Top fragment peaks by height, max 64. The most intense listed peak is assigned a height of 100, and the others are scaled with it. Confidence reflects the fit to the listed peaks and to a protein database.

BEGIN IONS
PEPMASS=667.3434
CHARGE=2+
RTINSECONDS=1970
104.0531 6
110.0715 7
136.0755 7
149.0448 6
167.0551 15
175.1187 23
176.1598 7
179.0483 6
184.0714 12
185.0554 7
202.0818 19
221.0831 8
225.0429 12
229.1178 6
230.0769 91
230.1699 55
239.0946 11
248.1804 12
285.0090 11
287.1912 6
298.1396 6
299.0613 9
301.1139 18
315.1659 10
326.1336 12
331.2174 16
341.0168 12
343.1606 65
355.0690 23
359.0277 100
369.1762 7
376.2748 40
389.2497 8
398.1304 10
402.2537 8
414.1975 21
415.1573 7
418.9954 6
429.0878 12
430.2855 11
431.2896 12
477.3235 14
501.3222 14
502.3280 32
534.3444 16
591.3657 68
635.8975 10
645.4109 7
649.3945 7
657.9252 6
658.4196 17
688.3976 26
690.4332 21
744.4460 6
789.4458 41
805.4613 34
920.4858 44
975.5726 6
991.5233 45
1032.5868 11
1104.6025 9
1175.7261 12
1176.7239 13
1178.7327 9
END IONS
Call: NDLAMTGEITLR (confident)
PTMs: none; Precursor error: +1.1 ppm; Explained intensity: 35%; Protein's organism: Oceanidesulfovibrio marinus; Precursor neutral mass: 1332.672 Da; Stretches of unproven order: N1-D2, G7-I9, T10-L11
Matched peaks: 104.0531: immonium M; 175.1187: y1; 202.0818: a2; 230.0769: b2; 315.1659: a3; 326.1336: b3-NH3; 343.1606: b3; 389.2497: y3; 414.1975: b4; 688.3976: y6; 789.4458: y7; 920.4858: y8; 991.5233: y9; 1104.6025: y10

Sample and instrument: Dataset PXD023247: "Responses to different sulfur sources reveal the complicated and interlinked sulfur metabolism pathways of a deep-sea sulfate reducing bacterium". Biological source: Oceanidesulfovibrio marinus. Recorded for this sample: run type: fraction series; strain: CS1; material: cells. Protease for the digest: trypsin. The peptide ions were fragmented by HCD; the mass spectrometer was Q Exactive Plus.